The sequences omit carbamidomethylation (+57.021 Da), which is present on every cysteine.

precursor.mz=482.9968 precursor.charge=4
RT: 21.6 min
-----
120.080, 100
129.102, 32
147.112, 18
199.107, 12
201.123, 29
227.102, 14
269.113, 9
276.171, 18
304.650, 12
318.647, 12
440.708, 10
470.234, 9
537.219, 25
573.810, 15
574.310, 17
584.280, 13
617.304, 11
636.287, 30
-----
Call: FHHDVFPEQQELFKK (0.90)
Mods: none
Monoisotopic mass: 1927.9581 Da
Precursor error: +0.0 ppm
Bond coverage: 5 of 14
Observed mass: 1927.958 Da
Peaks accounted for: y1 at 147.112, y9++ at 573.810, b4 at 537.219, b4++ at 269.113, b5 at 636.287, b5++ at 318.647, b7++ at 440.708, y1-H2O at 129.102, int. PE-CO at 199.107, int. PE at 227.102, int. FK at 276.171, Imm-F at 120.080, y9++ iso1 at 574.310

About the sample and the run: Experimental condition: material: biological traces on historical clothing; extract: SDS-PAGE single band, trypsin digest. Proteins were cut into peptides with trypsin. Measured on Orbitrap Astral.